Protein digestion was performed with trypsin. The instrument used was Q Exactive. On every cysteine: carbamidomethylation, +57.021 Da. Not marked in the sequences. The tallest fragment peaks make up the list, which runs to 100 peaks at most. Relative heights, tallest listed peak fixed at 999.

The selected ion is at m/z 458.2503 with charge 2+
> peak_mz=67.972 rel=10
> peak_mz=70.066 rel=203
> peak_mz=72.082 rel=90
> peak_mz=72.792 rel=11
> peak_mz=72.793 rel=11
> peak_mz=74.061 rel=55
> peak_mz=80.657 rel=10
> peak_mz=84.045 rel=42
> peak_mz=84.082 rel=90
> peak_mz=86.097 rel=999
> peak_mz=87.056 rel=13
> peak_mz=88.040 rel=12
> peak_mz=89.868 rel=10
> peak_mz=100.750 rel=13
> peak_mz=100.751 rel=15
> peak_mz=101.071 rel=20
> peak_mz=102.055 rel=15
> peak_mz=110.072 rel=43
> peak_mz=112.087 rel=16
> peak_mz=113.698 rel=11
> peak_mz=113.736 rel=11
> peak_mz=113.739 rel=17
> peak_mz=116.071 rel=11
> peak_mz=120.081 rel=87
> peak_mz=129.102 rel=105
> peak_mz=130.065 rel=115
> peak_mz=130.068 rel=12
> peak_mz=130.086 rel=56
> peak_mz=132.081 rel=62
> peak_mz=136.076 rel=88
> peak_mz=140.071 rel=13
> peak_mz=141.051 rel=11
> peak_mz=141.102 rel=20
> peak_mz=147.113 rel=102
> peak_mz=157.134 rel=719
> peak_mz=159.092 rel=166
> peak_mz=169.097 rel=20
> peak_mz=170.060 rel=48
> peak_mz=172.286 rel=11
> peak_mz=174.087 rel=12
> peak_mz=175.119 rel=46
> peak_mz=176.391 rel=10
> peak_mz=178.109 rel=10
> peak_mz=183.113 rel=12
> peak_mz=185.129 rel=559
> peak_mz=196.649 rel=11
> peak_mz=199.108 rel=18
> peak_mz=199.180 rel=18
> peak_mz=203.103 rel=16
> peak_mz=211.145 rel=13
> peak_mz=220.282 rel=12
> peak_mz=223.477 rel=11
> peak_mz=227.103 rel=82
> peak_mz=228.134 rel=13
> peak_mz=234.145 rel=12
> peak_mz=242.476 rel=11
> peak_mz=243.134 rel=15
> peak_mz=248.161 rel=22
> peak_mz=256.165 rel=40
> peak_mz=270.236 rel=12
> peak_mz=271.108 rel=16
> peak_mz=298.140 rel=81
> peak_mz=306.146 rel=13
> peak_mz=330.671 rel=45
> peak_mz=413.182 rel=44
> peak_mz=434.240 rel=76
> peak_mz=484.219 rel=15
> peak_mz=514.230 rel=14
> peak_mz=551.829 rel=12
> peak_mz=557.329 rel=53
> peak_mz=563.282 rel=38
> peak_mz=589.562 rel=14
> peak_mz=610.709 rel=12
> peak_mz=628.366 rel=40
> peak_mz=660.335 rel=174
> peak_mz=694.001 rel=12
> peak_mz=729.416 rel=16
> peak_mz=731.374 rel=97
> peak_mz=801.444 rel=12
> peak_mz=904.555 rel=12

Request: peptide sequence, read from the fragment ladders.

With a charge of 2+, the precursor at m/z 458.2503 amounts to 914.486 Da as a neutral molecule.

y series, C-terminal residue first, counted from water plus a proton (19.018):
y1 147.113: +128.095 = K
y2 248.161: +101.048 = T
y3 434.240: +186.079 = W
y4 563.282: +129.042 = E
y5 660.335: +97.053 = P
y6 731.374: +71.039 = A
Mass difference, last y ion to MH+: 184.12 = a gap (could be A + L/I, in either order)

b ladder, starting at 1.007 for a proton, read from the N-terminus:
b2 185.129: +184.122 = a gap (could be A + L/I, in either order)
b3 256.165: +71.036 = A

Sequence with mass gaps: [184.122]APEWTK.

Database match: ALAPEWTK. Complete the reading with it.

Gap 184.122 -> AL (184.121)
Its calculated mass is 914.486 Da, and the precursor gives 914.486.

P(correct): 0.99
Annotation:
| m/z | ion |
|---|---|
| 86.10 | imm(L/I) |
| 157.13 | a2 |
| 185.13 | b2 |
| 70.07 | imm(P) |
| 660.34 | y5 |
| 159.09 | imm(W) |
| 129.10 | y1-H2O |
| 147.11 | y1 |
| 731.37 | y6 |
| 84.08 | imm(K-NH3) |
| 227.10 | int(PE) |
| 298.14 | int(APE) |
| 434.24 | y3 |
| 130.09 | y1-NH3 |
| 74.06 | imm(T) |
| 330.67 | y5(2+) |
| 413.18 | int(PEW) |
| 84.05 | imm(E-H2O) |
| 256.17 | b3 |
| 563.28 | y4 |
| 248.16 | y2 |
| 141.10 | int(AP-CO) |
| 169.10 | int(AP) |
| 199.11 | int(PE-CO) |
| 102.06 | imm(E) |
| 484.22 | int(APEW) |
| 514.23 | int(PEWT) |